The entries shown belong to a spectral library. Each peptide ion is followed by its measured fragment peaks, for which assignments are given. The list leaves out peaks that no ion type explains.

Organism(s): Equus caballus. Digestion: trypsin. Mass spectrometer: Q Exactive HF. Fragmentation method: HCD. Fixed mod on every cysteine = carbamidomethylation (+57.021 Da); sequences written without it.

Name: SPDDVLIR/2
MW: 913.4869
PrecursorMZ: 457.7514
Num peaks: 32
157.097 44 a2
167.081 1 b2-H2O
175.119 18 y1
185.092 26 b2
213.087 18 PD internal
227.178 1 LI internal
231.060 2 DD internal
271.176 3 y2-NH3
282.109 5 b3-H2O
288.203 10 y2
300.118 10 b3
328.114 12 PDD internal
330.128 4 DDV internal
384.260 2 y3-NH3
397.134 2 b4-H2O
401.287 30 y3
405.230 4 y7-H2O^2
414.235 80 y7^2
415.146 8 b4
427.181 3 PDDV internal
443.212 2 DDVL internal
448.744 4 parent-H2O^2
486.218 3 a5
496.202 1 b5-H2O
500.355 32 y4
514.213 2 b5
540.266 3 PDDVL internal
598.355 1 y5-NH3
615.382 44 y5
712.395 3 y6-H2O
730.409 100 y6
827.463 9 y7
Certainty: 99%

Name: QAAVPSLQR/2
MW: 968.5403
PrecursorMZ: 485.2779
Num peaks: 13
172.108 14 a2
175.119 22 y1
182.092 16 b2-H2O
200.103 20 b2
253.129 18 b3-H2O
254.112 6 b3-NH3
271.140 20 b3
300.677 13 y5^2
352.199 16 b4-H2O
503.292 6 y4
600.346 100 y5
699.415 7 y6
770.454 13 y7
Certainty: 99%

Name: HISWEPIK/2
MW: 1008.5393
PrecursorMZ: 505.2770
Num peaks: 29
110.071 100 Imm-H
129.102 21 y1-H2O
130.086 24 y1-NH3
147.113 40 y1
183.149 12 PI-CO internal
211.144 6 PI internal
223.155 81 a2
251.150 56 b2
260.196 6 y2
274.121 4 SW internal
320.173 2 b3-H2O
327.156 3 b5^2
338.181 4 b3
339.239 2 y3-H2O
357.250 52 y3
403.161 3 SWE internal
468.282 8 y4-H2O
486.295 4 y4
496.270 3 parent-H2O^2
500.214 3 SWEP internal
625.305 10 a5
635.293 5 b5-H2O
653.304 59 b5
672.370 3 y5
750.356 5 b6
759.403 50 y6
835.448 3 a7
863.448 7 b7
872.486 25 y7
Certainty: 99%

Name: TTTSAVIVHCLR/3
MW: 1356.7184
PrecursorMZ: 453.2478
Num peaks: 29
159.076 16 SA internal
161.092 8 TS-CO internal
171.077 16 TS-H2O internal
171.113 7 AV internal
175.106 70 a2
185.092 24 b2-H2O
189.088 7 TS internal
203.103 47 b2
242.113 38 TSA-H2O internal
258.146 16 SAV internal
260.124 30 TSA internal
284.196 7 AVI internal
293.151 32 y4^2
342.685 18 y5^2
359.192 20 TSAV internal
371.229 7 SAVI internal
399.228 17 y6^2
448.233 37 y3
448.759 22 y7^2
484.281 17 y8^2
527.798 17 y9^2
528.295 18 y9^2 iso1
578.318 16 y10^2
585.292 89 y4
684.360 100 y5
797.446 87 y6
896.513 24 y7
967.554 13 y8
1054.588 9 y9
Certainty: 99%